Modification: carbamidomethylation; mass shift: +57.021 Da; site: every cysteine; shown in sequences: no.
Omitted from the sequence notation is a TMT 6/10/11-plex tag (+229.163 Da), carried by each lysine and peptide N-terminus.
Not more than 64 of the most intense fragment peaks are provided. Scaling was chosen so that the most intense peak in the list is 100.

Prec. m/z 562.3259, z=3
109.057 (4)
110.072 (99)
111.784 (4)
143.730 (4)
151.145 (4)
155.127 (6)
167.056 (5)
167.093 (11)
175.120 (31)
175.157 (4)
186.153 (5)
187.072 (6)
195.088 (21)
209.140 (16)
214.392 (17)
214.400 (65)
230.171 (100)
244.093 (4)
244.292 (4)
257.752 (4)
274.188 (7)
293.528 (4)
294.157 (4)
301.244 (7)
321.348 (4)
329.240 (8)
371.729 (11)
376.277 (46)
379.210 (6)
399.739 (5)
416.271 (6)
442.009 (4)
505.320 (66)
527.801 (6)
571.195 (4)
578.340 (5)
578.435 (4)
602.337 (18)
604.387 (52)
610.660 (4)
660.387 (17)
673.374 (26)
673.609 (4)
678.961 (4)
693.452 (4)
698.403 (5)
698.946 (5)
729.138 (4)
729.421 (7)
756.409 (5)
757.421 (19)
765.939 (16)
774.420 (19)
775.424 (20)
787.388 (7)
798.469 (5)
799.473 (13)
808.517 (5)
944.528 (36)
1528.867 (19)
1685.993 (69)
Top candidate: VSGEATIGHVEK, probability 99%
Molecular formula: C68[13C]8H127N17[15N]2O23 | Explained intensity: 54% | Cleavages seen: 10 of 11 | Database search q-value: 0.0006 | Source protein: Polycomb group RING finger protein 6 (PCGF6, Q9BYE7) | Position in protein: 279-290 | Species: Homo sapiens | Precursor neutral mass: 1683.956 Da
What each peak is: 376.277 -> y1 +K, 505.320 -> y2 +E, 604.387 -> y3 +V, 798.469 -> y5 +GH, 399.739 -> y5²⁺, 329.240 -> b1 +V, 416.271 -> b2 +S, 602.337 -> b4 +GE, 673.374 -> b5 +A, 774.420 -> b6 +T, 944.528 -> b8 +IG, 756.409 -> b6-H2O, 301.244 -> a1, 167.093 -> internal-GH-CO, 187.072 -> internal-GE, 195.088 -> internal-GH, 294.157 -> internal-GHV, 110.072 -> imm(H), 230.171 -> cleaved tag

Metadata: Sample origin: Homo sapiens. Sample details: strain: iPSC line with NKX2-1 GFP and SFTPC tdTomato reporters; material: iPSC-derived alveolar epithelial type 2 cells; genotype: doxycycline-inducible KRAS G12D in AAVS1; extract: whole proteome; tmt mix: doxycycline vs vehicle. The protease here was trypsin. Instrument of acquisition: Q Exactive HF-X. These are deconvoluted peaks, so an ion of higher charge, the precursor included, can appear at its 1+ m/z.